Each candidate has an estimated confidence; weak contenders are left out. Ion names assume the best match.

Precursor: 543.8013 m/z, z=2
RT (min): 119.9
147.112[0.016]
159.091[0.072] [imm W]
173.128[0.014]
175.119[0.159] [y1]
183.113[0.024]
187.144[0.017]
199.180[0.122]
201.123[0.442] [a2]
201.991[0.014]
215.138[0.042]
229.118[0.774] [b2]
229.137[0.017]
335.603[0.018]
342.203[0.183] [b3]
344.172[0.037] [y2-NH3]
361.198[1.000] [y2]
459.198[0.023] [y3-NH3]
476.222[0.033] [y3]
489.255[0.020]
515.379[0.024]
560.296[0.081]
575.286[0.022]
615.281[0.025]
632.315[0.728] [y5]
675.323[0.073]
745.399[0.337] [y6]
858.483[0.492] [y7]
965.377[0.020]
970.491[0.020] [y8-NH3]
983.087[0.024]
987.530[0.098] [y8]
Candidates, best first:
1) VELIGVDWR (confidence 99%)
Formula: C50H79N13O14 | Matched intensity: 88% | Cleavages seen: 7 of 8

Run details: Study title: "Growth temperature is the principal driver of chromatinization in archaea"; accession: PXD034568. Anaerobic 10-day cultures pelleted; PreOmics iST kit lysis, sonication, Trypsin/LysC digestion; 100 µg loaded. Label-free DDA on Q Exactive with nano- or micro-flow C18 LC, positive mode, HCD top-12/top-10. Sample details: organism: Methanomassiliicoccus luminyensis; strain: DSM 25720; material: cells; extract: whole cell extract; time: 10 days growth. Digestion protease: trypsin. The peptide ions were fragmented by HCD; the mass spectrometer was Q Exactive.